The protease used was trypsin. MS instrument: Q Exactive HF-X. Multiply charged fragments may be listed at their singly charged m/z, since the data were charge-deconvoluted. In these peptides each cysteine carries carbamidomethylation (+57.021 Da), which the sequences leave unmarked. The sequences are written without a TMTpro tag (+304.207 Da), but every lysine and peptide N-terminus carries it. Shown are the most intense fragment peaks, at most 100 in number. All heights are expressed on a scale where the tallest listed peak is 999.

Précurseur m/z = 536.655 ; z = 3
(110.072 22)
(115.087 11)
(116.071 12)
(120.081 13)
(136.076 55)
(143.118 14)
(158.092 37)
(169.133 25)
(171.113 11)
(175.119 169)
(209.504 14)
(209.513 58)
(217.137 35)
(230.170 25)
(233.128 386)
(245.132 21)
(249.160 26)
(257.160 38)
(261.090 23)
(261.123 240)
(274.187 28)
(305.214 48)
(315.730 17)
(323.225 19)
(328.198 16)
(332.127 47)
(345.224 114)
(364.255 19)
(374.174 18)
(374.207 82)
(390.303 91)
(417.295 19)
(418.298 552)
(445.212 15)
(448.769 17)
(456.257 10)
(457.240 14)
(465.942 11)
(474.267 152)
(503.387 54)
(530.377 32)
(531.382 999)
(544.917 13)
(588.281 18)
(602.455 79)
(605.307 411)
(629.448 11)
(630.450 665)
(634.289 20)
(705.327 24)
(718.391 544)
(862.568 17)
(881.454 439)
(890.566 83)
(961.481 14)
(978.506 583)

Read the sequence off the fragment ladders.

Given a precursor m/z of 536.655 and a charge of 3+, the neutral mass equals 1606.943 Da.

Stepping through the y ions from the C-terminus, beginning from water plus a proton (19.018):
y1 175.119: +156.101 = R
y2 274.187: +99.068 = V
y3 345.224: +71.037 = A
y4 474.267: +129.043 = E
y5 605.307: +131.040 = M
y6 718.391: +113.084 = L/I
y7 881.454: +163.063 = Y
y8 978.506: +97.052 = P
Spacing between the final y ion and MH+: 629.44 = an unresolved gap

The b-ion series, read from the N-terminus, with a start of 1.007 (one proton):
b1 418.298: +417.291 = L/I with the terminal +304.21
b2 531.382: +113.084 = L/I
b3 630.450: +99.068 = V
b5 890.566: +260.116 = perhaps L/I + M(+15.99), or P + Y (order unknown)

The matching sequence is LLVPYLMEAVR, which has a calculated mass of 1606.944 Da. The steps do not tell L from I, so the letters chosen there are not shown by the ladders.

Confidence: secure
Ion assignments:
175.119,y1
274.187,y2
345.224,y3
474.267,y4
605.307,y5
718.391,y6
881.454,y7
978.506,y8
418.298,b1
531.382,b2
630.450,b3
890.566,b5
158.092,y1-17
257.160,y2-17
328.198,y3-17
456.257,y4-18
457.240,y4-17
588.281,y5-17
961.481,y8-17
390.303,a1
503.387,a2
602.455,a3
862.568,a5
143.118,AV-28 internal
171.113,AV internal
217.137,LM-28 internal
233.128,PY-28 internal
245.132,LM internal
261.090,ME internal
261.123,PY internal
332.127,MEA internal
374.174,LME internal
374.207,PYL internal
445.212,LMEA internal
634.289,PYLME internal
705.327,PYLMEA internal
136.076,Imm-Y
305.214,whole tag